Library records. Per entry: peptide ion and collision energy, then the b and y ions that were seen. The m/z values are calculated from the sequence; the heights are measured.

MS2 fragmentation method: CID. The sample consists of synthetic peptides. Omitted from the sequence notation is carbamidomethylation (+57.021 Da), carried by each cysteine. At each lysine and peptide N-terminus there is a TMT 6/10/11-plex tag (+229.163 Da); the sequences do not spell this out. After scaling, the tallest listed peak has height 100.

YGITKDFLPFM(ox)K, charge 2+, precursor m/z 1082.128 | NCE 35
376.276 <13> y1
563.339 <7> b3
767.432 <47> y4
880.516 <13> y5
886.015 <20> y11^2
894.494 <7> b11^2
1021.645 <20> b5
1027.585 <53> y6
1136.672 <100> b6
1142.612 <13> y7
1283.740 <20> b7
1396.824 <100> b8
1600.917 <13> y9
1640.945 <13> b10
1787.981 <7> b11

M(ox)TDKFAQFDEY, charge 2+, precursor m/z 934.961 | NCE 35
377.206 <1> b1
549.307 <2> b5^2
573.219 <1> y4
584.825 <4> b6^2
593.280 <18> b3
648.855 <14> b7^2
701.278 <3> y5
722.389 <10> b8^2
772.315 <2> y6
779.902 <100> b9^2
844.424 <34> b10^2
919.383 <2> y7
950.538 <2> b4
1097.607 <3> b5
1168.644 <5> b6
1276.641 <45> y8
1296.702 <2> b7
1391.668 <3> y9
1492.716 <4> y10

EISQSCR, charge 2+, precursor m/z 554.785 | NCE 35
175.119 <18> y1
275.624 <3> y4^2
319.140 <5> y5^2
335.150 <17> y2
359.213 <85> b1
422.182 <19> y3
472.297 <58> b2
559.329 <19> b3
637.272 <52> y5
687.387 <69> b4
750.356 <100> y6
774.419 <47> b5
934.450 <60> b6

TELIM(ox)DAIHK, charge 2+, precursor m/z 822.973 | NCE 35
331.218 <13> b1
376.276 <65> y1
460.260 <23> b2
513.335 <42> y2
573.345 <25> b3
593.347 <2> y8^2
626.419 <13> y3
635.339 <5> b9^2
686.429 <32> b4
697.456 <100> y4
812.483 <9> y5
833.464 <3> b5
948.491 <59> b6
959.518 <13> y6
1019.528 <14> b7
1072.602 <9> y7
1132.612 <26> b8
1185.686 <11> y8
1269.671 <31> b9
1314.729 <6> y9

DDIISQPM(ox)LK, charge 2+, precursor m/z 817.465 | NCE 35
376.276 <100> y1
460.224 <2> b2
474.773 <17> y6^2
489.360 <74> y2
531.315 <13> y7^2
587.857 <30> y8^2
636.395 <60> y3
645.370 <11> y9^2
686.392 <34> b4
733.448 <9> y4
773.424 <17> b5
901.483 <2> b6
948.539 <2> y6
998.536 <45> b7
1061.623 <2> y7
1145.571 <43> b8
1258.655 <74> b9

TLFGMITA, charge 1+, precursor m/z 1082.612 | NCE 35
331.218 <8> b1
444.302 <33> b2
591.370 <33> b3
648.392 <42> b4
752.401 <58> y7
779.432 <100> b5
892.516 <75> b6
993.564 <21> b7

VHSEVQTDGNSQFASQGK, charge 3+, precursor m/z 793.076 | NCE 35
324.698 <1> y4^2
329.239 <4> b1
341.690 <2> b4^2
376.276 <11> y1
391.224 <1> b5^2
433.297 <69> y2
455.253 <7> b6^2
466.298 <5> b2
497.780 <5> y7^2
505.777 <2> b7^2
541.296 <9> y8^2
553.330 <2> b3
561.356 <30> y3
563.291 <28> b8^2
591.801 <4> b9^2
598.317 <5> y9^2
626.828 <4> y10^2
648.388 <100> y4
648.823 <31> b10^2
682.372 <8> b4
684.341 <10> y11^2
692.339 <33> b11^2
719.425 <61> y5
734.865 <5> y12^2
756.368 <69> b12^2
781.441 <48> b5
829.902 <98> b13^2
848.429 <2> y14^2
865.421 <98> b14^2
866.493 <59> y6
908.937 <19> b15^2
909.499 <37> b6
956.466 <1> y16^2
972.966 <61> b16^2
994.552 <10> y7
1001.477 <19> b17^2
1010.547 <5> b7
1081.584 <8> y8
1125.574 <12> b8
1182.595 <3> b9
1195.627 <2> y9
1252.648 <7> y10
1296.638 <4> b10
1367.675 <2> y11
1383.670 <3> b11
1468.723 <1> y12

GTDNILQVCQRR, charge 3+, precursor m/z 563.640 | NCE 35
175.119 <5> y1
230.143 <5> y3^2
287.192 <1> b1
310.158 <2> y4^2
331.220 <1> y2
359.693 <4> y5^2
388.239 <2> b2
423.722 <4> y6^2
459.279 <3> y3
480.264 <3> y7^2
503.266 <38> b3
536.806 <43> y8^2
593.827 <100> y9^2
617.309 <34> b4
619.309 <3> y4
651.341 <3> y10^2
701.865 <21> y11^2
718.378 <3> y5
730.393 <60> b5
757.901 <52> b11^2
843.477 <13> b6
846.436 <2> y6
971.536 <5> b7
1070.604 <2> b8
1358.694 <1> b10

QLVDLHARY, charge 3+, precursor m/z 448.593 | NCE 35
273.643 <35> y4^2
330.185 <100> y5^2
338.182 <2> y2
358.229 <6> b1
387.698 <4> y6^2
409.219 <33> y3
437.233 <2> y7^2
468.279 <5> b6^2
471.313 <16> b2
503.798 <1> b7^2
546.278 <20> y4
570.381 <5> b3
581.848 <1> b8^2
659.362 <3> y5
685.408 <63> b4
774.389 <8> y6
798.492 <10> b5

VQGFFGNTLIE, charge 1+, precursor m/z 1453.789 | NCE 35
457.297 <13> b2
514.319 <1> b3
661.387 <12> b4
808.456 <18> b5
865.477 <14> b6
940.477 <3> y8
979.520 <28> b7
1080.568 <21> b8
1125.557 <2> y10
1193.652 <50> b9
1306.736 <100> b10